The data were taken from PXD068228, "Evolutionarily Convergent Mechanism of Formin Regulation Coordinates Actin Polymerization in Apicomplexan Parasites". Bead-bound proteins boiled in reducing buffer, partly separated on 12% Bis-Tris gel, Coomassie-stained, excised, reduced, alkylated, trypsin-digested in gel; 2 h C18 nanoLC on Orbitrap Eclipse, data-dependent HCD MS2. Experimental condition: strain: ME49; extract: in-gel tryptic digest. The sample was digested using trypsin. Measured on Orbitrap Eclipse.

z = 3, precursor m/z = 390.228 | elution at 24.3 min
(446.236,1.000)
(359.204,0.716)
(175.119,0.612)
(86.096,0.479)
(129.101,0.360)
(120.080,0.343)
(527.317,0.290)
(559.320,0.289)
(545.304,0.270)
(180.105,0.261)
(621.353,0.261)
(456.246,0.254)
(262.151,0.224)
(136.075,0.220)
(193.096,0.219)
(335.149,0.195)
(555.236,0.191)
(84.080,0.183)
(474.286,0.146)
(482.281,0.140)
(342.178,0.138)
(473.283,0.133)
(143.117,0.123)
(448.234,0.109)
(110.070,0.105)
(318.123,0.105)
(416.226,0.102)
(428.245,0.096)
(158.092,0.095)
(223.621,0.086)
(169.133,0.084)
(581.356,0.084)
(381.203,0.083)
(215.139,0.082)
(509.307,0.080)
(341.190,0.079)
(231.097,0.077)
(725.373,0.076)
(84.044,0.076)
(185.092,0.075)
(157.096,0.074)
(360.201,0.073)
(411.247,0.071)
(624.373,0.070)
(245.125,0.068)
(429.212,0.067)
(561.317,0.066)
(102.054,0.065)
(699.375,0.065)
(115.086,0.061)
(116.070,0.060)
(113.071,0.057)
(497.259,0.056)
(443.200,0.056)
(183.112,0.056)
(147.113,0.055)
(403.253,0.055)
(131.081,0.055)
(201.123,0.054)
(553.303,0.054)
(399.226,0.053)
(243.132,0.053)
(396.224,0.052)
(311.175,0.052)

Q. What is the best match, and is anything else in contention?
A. VKLEGPVSPSR
Estimated confidence: 95%

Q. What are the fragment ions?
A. 175.119 (y1) | 262.151 (y2) | 359.204 (y3) | 180.105 (y3++) | 446.236 (y4) | 223.621 (y4++) | 545.304 (y5) | 699.375 (y7) | 527.317 (b5) | 624.373 (b6) | 158.092 (y1-NH3) | 245.125 (y2-NH3) | 341.190 (y3-H2O) | 342.178 (y3-NH3) | 429.212 (y4-NH3) | 509.307 (b5-H2O) | 157.096 (internal SP-CO) | 185.092 (internal SP) | 215.139 (internal LE-CO) | 243.132 (internal LE) | 84.044 (E-H2O immonium) | 84.080 (K-NH3 immonium) | 86.096 (L/I immonium) | 102.054 (E immonium)

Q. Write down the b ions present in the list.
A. b5 and b6.